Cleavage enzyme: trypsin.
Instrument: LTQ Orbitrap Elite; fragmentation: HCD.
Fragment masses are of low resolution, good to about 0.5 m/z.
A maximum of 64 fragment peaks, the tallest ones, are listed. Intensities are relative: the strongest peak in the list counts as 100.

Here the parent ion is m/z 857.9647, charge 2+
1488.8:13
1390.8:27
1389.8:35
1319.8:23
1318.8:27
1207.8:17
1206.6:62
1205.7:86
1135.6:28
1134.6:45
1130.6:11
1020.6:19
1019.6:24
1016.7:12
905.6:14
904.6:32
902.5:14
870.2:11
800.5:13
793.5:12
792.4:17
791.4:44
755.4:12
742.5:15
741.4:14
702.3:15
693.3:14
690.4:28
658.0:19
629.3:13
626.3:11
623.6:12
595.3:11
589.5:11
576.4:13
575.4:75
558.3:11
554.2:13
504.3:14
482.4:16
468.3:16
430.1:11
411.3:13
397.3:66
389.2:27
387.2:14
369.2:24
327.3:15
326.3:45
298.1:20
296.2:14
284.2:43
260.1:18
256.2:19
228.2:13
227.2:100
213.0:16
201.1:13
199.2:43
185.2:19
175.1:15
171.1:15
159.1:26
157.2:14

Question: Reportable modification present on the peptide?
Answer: None.

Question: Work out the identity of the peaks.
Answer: y1-H2O+ (157.2) | y1+ (175.1) | a2+ (199.2) | b2+ (227.2) | b3+ (326.3) | a4+ (369.2) | y3+ (389.2) | b4+ (397.3) | a5+ (482.4) | y4+ (504.3) | y5+ (575.4) | y5+ isotope (576.4) | y6+ (690.4) | y7+ (791.4) | y7+ isotope (792.4) | y8+ (904.6) | y8+ isotope (905.6) | y9+ (1019.6) | y9+ isotope (1020.6) | y10+ (1134.6) | y10+ isotope (1135.6) | y11+ (1205.7) | y11+ isotope (1206.6) | y12+ (1318.8) | y12+ isotope (1319.8) | y13+ (1389.8) | y13+ isotope (1390.8) | y14+ (1488.8)

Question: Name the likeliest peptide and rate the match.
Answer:
- ILVAIADDITDADLTR - secure, 99%

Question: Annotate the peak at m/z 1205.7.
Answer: The peak at m/z 1205.7 comes from y11+, that is, the last 11 residues (ADDITDADLTR), charge 1+.

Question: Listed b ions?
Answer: b2, b3 and b4.

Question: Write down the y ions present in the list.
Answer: y1, y3, y4, y5, y6, y7, y8, y9, y10, y11, y12, y13 and y14.